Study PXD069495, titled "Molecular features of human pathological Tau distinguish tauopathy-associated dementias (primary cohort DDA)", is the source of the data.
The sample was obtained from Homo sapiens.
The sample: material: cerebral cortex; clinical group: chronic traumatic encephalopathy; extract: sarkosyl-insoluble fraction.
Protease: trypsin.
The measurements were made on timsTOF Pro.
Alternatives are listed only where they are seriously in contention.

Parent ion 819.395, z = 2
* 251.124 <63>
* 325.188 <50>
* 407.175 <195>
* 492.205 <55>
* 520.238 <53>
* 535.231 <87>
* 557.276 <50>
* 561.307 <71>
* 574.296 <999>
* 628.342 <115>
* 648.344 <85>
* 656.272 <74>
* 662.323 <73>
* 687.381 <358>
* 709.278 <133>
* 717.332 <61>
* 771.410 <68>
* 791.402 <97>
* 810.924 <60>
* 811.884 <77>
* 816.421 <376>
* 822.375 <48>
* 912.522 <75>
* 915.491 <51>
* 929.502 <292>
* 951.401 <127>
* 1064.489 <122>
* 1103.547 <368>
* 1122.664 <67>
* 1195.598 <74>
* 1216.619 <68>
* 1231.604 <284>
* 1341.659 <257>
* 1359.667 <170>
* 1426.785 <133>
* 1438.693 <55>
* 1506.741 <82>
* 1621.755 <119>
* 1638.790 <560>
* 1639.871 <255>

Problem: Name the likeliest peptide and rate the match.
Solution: MFQQC[+71.0371]LELPSQSR (prob. 99%)

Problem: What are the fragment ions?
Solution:
574.296 → y(5)+
816.421 → y(7)+
1103.547 → y(9)+
687.381 → y(6)+
929.502 → y(8)+
1231.604 → y(10)+
1341.659 → y(11)-H2O+
407.175 → b(3)+
1359.667 → y(11)+
709.278 → b(5)+
951.401 → b(7)+
1064.489 → b(8)+
535.231 → b(4)+
1506.741 → y(12)+
251.124 → a(2)+
557.276 → y(5)-NH3+
822.375 → b(6)+

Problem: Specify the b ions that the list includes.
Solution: b3, b4, b5, b6, b7 and b8.

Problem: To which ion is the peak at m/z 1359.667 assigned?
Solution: m/z 1359.667, ion y(11)+, the last 11 residues (QQCLELPSQSR), charge 1+.

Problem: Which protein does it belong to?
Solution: Nck-associated protein 1 (NCKAP1, Q9Y2A7), residues 552 to 564.

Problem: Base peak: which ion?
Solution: The ion at m/z 574.296 is y(5)+, corresponding to the last 5 residues (PSQSR), charge 1+.